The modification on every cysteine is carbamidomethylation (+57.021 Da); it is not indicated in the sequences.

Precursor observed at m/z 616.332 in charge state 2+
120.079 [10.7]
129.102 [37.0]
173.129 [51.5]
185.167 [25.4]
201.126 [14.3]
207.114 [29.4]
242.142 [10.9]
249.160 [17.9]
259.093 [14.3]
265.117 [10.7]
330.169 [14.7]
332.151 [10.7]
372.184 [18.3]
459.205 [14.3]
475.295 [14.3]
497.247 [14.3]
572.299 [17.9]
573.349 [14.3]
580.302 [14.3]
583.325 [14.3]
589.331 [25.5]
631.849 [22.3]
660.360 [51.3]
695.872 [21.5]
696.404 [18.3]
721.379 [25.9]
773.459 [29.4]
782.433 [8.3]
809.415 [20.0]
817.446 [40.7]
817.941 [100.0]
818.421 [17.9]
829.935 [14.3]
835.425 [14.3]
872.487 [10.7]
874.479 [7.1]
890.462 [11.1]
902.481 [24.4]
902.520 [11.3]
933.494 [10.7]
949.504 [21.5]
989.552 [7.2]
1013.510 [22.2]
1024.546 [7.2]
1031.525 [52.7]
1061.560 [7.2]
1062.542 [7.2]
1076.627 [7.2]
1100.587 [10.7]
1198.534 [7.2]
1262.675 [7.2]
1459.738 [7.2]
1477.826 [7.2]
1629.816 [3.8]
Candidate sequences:
  SIEELANTLNK (confident, 99%)
Modifications: none
Elemental formula: C52H90N14O20
Explained intensity: 36%
Protein's organism: Cyprinus carpio
Precursor neutral mass: 1230.649 Da
Order not fixed by the main ion series: S1-I2, T8-K11
Labelled peaks:
120.079 [10.7] n/a
129.102 [37.0] y1-H2O
173.129 [51.5] a2
185.167 [25.4] n/a
201.126 [14.3] b2
207.114 [29.4] n/a
242.142 [10.9] n/a
249.160 [17.9] n/a
259.093 [14.3] n/a
265.117 [10.7] n/a
330.169 [14.7] b3
332.151 [10.7] n/a
372.184 [18.3] n/a
459.205 [14.3] b4
475.295 [14.3] y4
497.247 [14.3] n/a
572.299 [17.9] b5
573.349 [14.3] n/a
580.302 [14.3] n/a
583.325 [14.3] n/a
589.331 [25.5] y5
631.849 [22.3] n/a
660.360 [51.3] y6
695.872 [21.5] n/a
696.404 [18.3] n/a
721.379 [25.9] n/a
773.459 [29.4] y7
782.433 [8.3] n/a
809.415 [20.0] n/a
817.446 [40.7] n/a
817.941 [100.0] n/a
818.421 [17.9] n/a
829.935 [14.3] n/a
835.425 [14.3] n/a
872.487 [10.7] n/a
874.479 [7.1] n/a
890.462 [11.1] n/a
902.481 [24.4] y8
902.520 [11.3] n/a
933.494 [10.7] n/a
949.504 [21.5] n/a
989.552 [7.2] n/a
1013.510 [22.2] y9-H2O
1024.546 [7.2] n/a
1031.525 [52.7] y9
1061.560 [7.2] n/a
1062.542 [7.2] n/a
1076.627 [7.2] n/a
1100.587 [10.7] n/a
1198.534 [7.2] n/a
1262.675 [7.2] n/a
1459.738 [7.2] n/a
1477.826 [7.2] n/a
1629.816 [3.8] n/a

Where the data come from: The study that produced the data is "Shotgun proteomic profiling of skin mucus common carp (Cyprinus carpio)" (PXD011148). Source organism: Cyprinus carpio. Recorded for this sample: material: skin mucus; treatment: Ichthyophthirius multifiliis exposure by cohabitation; time: 9 days post-exposure; group: exposed 9 days. The peptides come from proteins digested with trypsin. Acquisition was done on TripleTOF 5600.